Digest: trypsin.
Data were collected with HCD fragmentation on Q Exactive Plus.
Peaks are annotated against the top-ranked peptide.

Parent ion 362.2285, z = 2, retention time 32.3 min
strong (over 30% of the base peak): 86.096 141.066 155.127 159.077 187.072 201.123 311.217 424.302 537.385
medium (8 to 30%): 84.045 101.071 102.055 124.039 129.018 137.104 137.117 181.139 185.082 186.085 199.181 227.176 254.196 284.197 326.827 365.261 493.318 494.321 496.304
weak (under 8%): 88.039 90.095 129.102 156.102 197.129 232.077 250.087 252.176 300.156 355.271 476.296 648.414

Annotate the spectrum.
155.127 = y1, 254.196 = y2, 311.217 = y3, 424.302 = y4, 537.385 = y5, 187.072 = b2, 300.156 = b3, 137.117 = y1-H2O, 648.414 = y6-H2O, 159.077 = a2, 199.181 = internal II-CO, 227.176 = internal II, 284.197 = internal IIG, 84.045 = immonium E-H2O, 86.096 = immonium L/I, 102.055 = immonium E

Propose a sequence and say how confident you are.
GEIIGVK(+8) (very strong, 99%)

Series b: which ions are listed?
b2 and b3.

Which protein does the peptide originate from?
Inorganic pyrophosphatase (PPA1, Q15181), residues 133 to 139.

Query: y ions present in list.
y1, y2, y3, y4 and y5.